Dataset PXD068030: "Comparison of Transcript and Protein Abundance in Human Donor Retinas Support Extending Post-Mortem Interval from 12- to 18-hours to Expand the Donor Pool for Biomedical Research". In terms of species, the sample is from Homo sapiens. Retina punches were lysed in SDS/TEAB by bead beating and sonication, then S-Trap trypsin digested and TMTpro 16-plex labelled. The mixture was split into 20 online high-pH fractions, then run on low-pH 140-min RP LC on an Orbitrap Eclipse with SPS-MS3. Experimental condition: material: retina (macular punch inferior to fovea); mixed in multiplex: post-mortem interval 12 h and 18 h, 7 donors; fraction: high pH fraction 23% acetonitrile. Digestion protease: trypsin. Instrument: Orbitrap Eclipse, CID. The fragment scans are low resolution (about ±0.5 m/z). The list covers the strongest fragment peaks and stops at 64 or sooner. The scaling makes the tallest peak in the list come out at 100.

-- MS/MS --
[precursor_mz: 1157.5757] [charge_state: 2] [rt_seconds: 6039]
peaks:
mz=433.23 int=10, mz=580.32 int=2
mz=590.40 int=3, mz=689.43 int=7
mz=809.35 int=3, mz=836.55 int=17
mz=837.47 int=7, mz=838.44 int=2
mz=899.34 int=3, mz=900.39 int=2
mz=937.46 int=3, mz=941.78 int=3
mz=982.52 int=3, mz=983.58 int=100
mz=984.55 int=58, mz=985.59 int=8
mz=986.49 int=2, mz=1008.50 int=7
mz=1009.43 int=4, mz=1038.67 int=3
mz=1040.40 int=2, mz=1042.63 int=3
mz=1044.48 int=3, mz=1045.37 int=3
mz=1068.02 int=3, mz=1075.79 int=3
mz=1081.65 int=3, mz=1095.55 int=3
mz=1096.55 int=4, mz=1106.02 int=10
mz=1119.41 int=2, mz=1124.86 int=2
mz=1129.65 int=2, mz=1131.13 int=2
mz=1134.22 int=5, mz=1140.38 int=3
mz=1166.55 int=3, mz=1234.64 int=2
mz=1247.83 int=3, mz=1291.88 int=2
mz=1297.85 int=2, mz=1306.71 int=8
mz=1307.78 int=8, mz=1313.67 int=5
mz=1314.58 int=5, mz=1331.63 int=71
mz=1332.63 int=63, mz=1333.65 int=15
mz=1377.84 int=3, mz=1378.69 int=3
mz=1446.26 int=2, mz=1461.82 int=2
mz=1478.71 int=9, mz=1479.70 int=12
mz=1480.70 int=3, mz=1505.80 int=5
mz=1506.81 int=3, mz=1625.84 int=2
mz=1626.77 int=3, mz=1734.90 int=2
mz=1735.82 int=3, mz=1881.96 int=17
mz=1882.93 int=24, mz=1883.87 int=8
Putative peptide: [TMTpro]-AVDVFFPPEAQNDFPVAM[Oxidation] - strong, 90%; [TMTpro]-AVDVFFPPEAQNDFP[Oxidation]VAM - very weak, 10%
Positional isomers that this scan does not fully resolve.
Modifications: a TMTpro tag on the N-terminus and oxidation on M18
Calculated monoisotopic mass: 2313.1312 Da
Intensity explained: 72%
Measured neutral mass: 2313.137 Da
Peptide ends: one end was not made by the enzyme
Peak labels under the best match:
433.23 → y4
580.32 → y5
809.35 → y7
937.46 → y8
1008.50 → y9
1234.64 → y11
1331.63 → y12
1478.71 → y13
1625.84 → y14
590.40 → b3
689.43 → b4
836.55 → b5
983.58 → b6
1306.71 → b9
1377.84 → b10
1505.80 → b11
1734.90 → b13
1881.96 → b14
1119.41 → y10-H2O
1313.67 → y12-H2O
837.47 → b5+i
984.55 → b6+i
1009.43 → y9+i
1307.78 → b9+i
1332.63 → y12+i
1378.69 → b10+i
1506.81 → b11+i